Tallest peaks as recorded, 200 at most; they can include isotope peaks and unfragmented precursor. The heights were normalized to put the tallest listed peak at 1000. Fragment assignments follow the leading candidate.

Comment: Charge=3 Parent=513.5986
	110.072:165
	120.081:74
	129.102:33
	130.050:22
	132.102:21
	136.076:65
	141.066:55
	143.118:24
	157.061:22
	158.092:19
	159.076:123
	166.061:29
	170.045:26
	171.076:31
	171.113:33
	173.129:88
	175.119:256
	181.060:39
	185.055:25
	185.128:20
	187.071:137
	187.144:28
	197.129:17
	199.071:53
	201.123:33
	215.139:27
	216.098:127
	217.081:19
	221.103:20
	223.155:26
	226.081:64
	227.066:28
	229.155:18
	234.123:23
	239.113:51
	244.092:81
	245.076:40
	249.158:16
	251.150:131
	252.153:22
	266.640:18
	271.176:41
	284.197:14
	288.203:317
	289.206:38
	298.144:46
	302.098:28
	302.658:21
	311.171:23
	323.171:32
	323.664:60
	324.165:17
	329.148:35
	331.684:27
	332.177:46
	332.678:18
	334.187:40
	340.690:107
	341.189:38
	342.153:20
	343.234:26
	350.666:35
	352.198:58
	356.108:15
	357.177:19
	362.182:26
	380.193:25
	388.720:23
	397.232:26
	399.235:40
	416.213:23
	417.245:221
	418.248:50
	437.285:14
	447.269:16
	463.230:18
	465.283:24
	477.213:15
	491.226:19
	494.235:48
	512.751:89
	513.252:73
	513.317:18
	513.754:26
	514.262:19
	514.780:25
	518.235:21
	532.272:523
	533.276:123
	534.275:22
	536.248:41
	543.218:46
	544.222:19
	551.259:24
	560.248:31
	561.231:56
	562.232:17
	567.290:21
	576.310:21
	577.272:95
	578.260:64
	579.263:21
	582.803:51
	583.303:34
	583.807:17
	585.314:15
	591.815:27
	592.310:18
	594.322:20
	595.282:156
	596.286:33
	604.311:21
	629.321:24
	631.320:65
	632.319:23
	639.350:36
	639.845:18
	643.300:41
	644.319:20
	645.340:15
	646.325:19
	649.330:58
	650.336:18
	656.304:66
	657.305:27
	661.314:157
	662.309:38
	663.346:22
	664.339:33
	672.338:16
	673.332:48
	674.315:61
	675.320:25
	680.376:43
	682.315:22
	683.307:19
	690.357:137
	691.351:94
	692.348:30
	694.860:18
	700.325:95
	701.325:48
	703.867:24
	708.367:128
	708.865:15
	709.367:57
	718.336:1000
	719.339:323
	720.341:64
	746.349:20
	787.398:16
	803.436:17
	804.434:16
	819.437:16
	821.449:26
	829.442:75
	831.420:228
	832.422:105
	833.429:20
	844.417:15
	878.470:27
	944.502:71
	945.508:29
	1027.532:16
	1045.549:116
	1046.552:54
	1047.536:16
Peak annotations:
mz,ion
175.119,y1 +R
288.203,y2 +L
417.245,y3 +E
532.272,y4 +D
266.640,y4++
661.314,y5 +E
718.336,y6 +G
831.420,y7 +L
416.213,y7++
944.502,y8 +L
1045.549,y9 +T
244.092,b2 +NE
357.177,b3 +L
494.235,b4 +H
595.282,b5 +T
298.144,b5++
708.367,b6 +L
821.449,b7 +L
878.470,b8 +G
158.092,y1-NH3
271.176,y2-NH3
399.235,y3-H2O
514.262,y4-H2O
643.300,y5-H2O
700.325,y6-H2O
350.666,y6-H2O++
1027.532,y9-H2O
582.803,y10-H2O++
639.350,y11-H2O++
703.867,y12-H2O++
226.081,b2-H2O
227.066,b2-NH3
477.213,b4-NH3
577.272,b5-H2O
578.260,b5-NH3
690.357,b6-H2O
803.436,b7-H2O
216.098,a2
567.290,a5
680.376,a6
143.118,internal-LG-CO
159.076,internal-GE-CO
171.113,internal-LG
187.071,internal-GE
187.144,internal-TL-CO
197.129,internal-TL-H2O
215.139,internal-TL
217.081,internal-ED-CO
221.103,internal-HT-H2O
223.155,internal-LH-CO
239.113,internal-HT
245.076,internal-ED
251.150,internal-LH
284.197,internal-LLG
302.098,internal-GED
334.187,internal-LHT-H2O
352.198,internal-LHT
362.182,internal-ELH-H2O
380.193,internal-ELH
465.283,internal-LHTL
110.072,imm(H)
252.153,internal-LH iso1
289.206,y2 iso1
418.248,y3 iso1
533.276,y4 iso1
534.275,y4 iso2
579.263,b5-NH3 iso1
583.303,y10-H2O++ iso1
583.807,y10-H2O++ iso2
596.286,b5 iso1
701.325,y6-H2O iso1
709.367,b6 iso1
719.339,y6 iso1
720.341,y6 iso2
804.434,b7-H2O iso1
832.422,y7 iso1
833.429,y7 iso2
945.508,y8 iso1
1046.552,y9 iso1
Top hit: NELHTLLGEDELR
Estimated confidence: 99%
Elemental formula: C65H107N19O24; Precursor mass error: +0.2 ppm; Explained intensity: 70%; Bond coverage: 11 of 12; Protein: ADP-ribosylation factor (P26991); Neutral mass: 1537.774 Da; Order not shown by the fragments: N1-E2

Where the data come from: Sample origin: Giardia lamblia ATCC 50803. Recorded for this sample: material: trophozoite cells; medium: TYI-S-33; strain: WB-C6; genotype: parental, metronidazole sensitive. For digestion, trypsin was used. Fragment spectra were generated by HCD and measured on Q Exactive Plus.